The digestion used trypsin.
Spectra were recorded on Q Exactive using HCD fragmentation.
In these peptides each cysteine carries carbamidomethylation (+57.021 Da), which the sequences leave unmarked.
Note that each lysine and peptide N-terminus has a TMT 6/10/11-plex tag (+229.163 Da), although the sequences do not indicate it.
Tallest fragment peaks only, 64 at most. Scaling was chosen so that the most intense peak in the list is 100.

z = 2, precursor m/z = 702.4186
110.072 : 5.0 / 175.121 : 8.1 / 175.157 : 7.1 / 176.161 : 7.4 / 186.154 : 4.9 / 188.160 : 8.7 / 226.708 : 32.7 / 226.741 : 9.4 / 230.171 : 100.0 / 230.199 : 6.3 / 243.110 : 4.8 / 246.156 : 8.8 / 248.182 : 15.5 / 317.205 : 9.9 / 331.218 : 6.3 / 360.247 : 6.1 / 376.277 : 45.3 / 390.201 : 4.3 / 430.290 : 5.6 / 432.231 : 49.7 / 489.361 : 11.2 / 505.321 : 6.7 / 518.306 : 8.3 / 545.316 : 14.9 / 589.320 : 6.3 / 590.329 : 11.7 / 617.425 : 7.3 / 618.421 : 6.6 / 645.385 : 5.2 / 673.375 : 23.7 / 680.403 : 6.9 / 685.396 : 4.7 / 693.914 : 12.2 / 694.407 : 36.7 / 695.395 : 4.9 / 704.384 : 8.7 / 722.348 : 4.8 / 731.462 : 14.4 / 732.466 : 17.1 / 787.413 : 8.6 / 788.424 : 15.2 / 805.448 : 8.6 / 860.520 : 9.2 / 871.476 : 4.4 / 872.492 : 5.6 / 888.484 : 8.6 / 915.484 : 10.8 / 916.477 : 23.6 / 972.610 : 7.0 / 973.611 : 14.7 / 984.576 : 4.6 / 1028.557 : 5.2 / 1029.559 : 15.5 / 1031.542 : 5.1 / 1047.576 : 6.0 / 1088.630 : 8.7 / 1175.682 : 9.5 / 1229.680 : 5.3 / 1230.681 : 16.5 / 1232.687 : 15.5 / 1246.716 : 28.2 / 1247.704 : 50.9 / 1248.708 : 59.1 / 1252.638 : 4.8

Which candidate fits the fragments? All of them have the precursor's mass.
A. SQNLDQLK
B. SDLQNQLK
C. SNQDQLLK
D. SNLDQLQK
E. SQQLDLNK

Option B: SDLQNQLK.

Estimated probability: 0.90
Assigned peaks:
ion	m/z
cleaved tag	230.17
b1	317.21
y1	376.28
b2	432.23
y2	489.36
b3	545.32
y3	617.43
a4	645.39
b4	673.38
precursor-NH3^2	693.91
y4	731.46
b5	787.41
b6	915.48
y6	972.61
b7	1028.56